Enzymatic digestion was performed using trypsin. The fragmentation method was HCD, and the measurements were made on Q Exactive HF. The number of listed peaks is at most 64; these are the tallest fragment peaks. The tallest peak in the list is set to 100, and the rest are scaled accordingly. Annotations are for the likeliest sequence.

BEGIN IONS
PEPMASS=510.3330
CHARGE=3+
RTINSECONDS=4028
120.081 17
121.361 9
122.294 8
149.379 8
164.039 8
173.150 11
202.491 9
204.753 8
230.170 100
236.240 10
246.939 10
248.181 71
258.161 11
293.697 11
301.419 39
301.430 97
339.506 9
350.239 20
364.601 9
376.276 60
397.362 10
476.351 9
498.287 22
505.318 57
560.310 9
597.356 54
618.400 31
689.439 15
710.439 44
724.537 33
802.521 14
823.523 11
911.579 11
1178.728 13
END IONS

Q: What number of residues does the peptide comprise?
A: The peptide has 9 residues.

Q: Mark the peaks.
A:
376.276 → y1
505.318 → y2
618.400 → y3
689.439 → y4
802.521 → y5
258.161 → b2^2+
911.579 → b6
498.287 → b2-NH3
597.356 → b3-NH3
710.439 → b4-NH3
823.523 → b5-NH3
230.170 → intact tag

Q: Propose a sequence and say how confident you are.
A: (+229.16)-ERVILALEK(+229.16)
Match confidence: near certain, 99%

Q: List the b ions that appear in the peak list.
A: b2 and b6.

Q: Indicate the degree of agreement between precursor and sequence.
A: The m/z calculates to 510.3324, so the error is +1.2 ppm.

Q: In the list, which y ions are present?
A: y1, y2, y3, y4 and y5.